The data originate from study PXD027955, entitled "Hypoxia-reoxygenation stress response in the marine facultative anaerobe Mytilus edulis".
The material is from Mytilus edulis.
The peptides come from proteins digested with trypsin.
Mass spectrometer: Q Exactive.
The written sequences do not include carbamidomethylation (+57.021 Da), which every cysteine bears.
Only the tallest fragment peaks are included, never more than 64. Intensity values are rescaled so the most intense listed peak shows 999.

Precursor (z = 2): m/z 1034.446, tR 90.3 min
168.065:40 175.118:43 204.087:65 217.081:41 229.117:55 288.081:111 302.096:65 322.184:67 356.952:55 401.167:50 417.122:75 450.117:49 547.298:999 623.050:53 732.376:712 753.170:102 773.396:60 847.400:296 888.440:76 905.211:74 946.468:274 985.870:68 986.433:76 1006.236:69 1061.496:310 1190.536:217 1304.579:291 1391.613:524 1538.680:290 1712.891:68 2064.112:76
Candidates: {"IDGDEFSNEDVDGQPGAFR": "firm"}
Monoisotopic mass: 2066.8817 Da
Share of listed intensity explained: 82%
Protein: RP-L5e (MEDL_49987, A0A8S3U208)
Protein positions: 29-47
Taxon: Mytilus edulis
Precursor neutral mass: 2066.877 Da
Order taken from the database: I1-D2, G3-D4, G13-Q14, P15-A17
Peak labels:
y1	175.118
b2	229.117
int(DGD)	288.081
int(GDE)	302.096
y2	322.184
b4	401.167
int(DGDE)	417.122
y5	547.298
y7	732.376
y8	847.400
y9	946.468
y10	1061.496
y11	1190.536
y12	1304.579
y13	1391.613
y14	1538.680